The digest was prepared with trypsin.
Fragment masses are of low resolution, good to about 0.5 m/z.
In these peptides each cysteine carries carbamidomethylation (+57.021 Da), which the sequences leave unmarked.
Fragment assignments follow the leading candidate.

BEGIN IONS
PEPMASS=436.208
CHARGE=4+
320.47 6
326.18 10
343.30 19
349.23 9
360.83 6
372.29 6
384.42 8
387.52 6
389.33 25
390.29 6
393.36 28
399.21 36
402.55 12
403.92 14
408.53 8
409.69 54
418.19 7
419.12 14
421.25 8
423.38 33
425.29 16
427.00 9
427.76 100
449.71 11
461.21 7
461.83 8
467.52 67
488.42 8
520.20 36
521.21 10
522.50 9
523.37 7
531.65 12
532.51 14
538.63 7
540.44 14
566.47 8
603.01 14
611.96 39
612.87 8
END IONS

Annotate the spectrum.
389.33: y3
520.20: y4
427.76: y7²⁺
467.52: y12³⁺
343.30: b3
409.69: b7²⁺
488.42: b9²⁺
611.96: b11²⁺
372.29: y3-NH3
326.18: b3-NH3 or b9³⁺
390.29: y3 iso1
521.21: y4 iso1

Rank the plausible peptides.
KVDTHVHASSCMNQK (high, 99%)

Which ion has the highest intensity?
The peak at m/z 427.76 comes from y7²⁺, that is, the last 7 residues (SSCMNQK), charge 2+.

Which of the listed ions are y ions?
y3, y4, y7 and y12.